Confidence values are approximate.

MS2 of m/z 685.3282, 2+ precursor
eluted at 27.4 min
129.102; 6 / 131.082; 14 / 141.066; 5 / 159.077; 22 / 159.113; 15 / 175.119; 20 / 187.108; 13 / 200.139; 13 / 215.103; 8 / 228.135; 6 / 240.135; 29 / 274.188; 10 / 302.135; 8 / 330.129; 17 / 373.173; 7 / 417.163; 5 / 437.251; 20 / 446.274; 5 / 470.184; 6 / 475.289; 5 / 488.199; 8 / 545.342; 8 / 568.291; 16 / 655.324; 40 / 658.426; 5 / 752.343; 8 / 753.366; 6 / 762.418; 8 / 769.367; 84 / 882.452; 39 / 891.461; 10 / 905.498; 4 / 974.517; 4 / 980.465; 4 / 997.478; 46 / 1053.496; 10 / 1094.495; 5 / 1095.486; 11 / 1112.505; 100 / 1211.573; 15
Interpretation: ASVDDLNSMYVR (firm, 99%)
Monoisotopic mass: 1368.6344 Da
Precursor mass error: +5.5 ppm
Matched intensity: 89%
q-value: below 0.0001
Species: Cellulophaga lytica
Residues the ladder does not order: A1-S2
What each peak is: {"y9": 1112.505, "y6": 769.367, "y8": 997.478, "y5": 655.324, "y7": 882.452, "b3-H2O": 240.135, "b2": 159.077, "y3": 437.251, "y1": 175.119, "internal-VDD": 330.129, "y4": 568.291, "y10": 1211.573, "internal-SV-CO": 159.113, "a2": 131.082, "internal-SV": 187.108, "internal-LN-CO": 200.139, "y9-NH3": 1095.486, "y2": 274.188, "b5": 488.199, "internal-VD": 215.103, "y6-NH3": 752.343, "internal-SVD": 302.135, "b4": 373.173, "b5-H2O": 470.184, "internal-LN": 228.135, "internal-SVDD": 417.163, "b2-H2O": 141.066, "y9-H2O": 1094.495}

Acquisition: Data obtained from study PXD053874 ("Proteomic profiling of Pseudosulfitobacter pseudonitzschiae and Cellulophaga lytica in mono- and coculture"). The study covers Cellulophaga lytica and Pseudosulfitobacter pseudonitzschiae. Sample details: material: cells from agar colonies; medium: RMAR agar (1.2% agar). Proteins were subjected to digestion with trypsin. Fragmentation by HCD; spectra measured on Orbitrap Exploris 480.